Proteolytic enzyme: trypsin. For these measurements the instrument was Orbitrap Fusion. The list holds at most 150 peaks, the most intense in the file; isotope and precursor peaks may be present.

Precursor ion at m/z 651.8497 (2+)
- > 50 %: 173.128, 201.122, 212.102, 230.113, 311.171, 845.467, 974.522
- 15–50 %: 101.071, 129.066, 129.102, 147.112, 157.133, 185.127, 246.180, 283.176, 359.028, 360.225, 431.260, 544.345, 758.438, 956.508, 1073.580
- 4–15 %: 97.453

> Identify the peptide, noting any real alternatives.
GATVESDVLANVK, probability 0.99

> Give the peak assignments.
101.071 a2
129.066 b2
129.102 y1-H2O
147.112 y1
157.133 LA-CO internal
173.128 TV-CO internal
185.127 LA internal
201.122 TV internal
212.102 b3-H2O
230.113 b3
246.180 y2
311.171 b4-H2O
360.225 y3
431.260 y4
544.345 y5
758.438 y7
845.467 y8
956.508 y9-H2O
1073.580 y10

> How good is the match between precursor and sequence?
Calc. m/z 651.8486, error +1.7 ppm.

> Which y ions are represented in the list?
y1, y2, y3, y4, y5, y7, y8 and y10.

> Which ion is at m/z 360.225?
Ion: y3. m/z: 360.225. Corresponds to the last 3 residues (NVK), charge 1+.

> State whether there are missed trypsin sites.
The peptide contains none.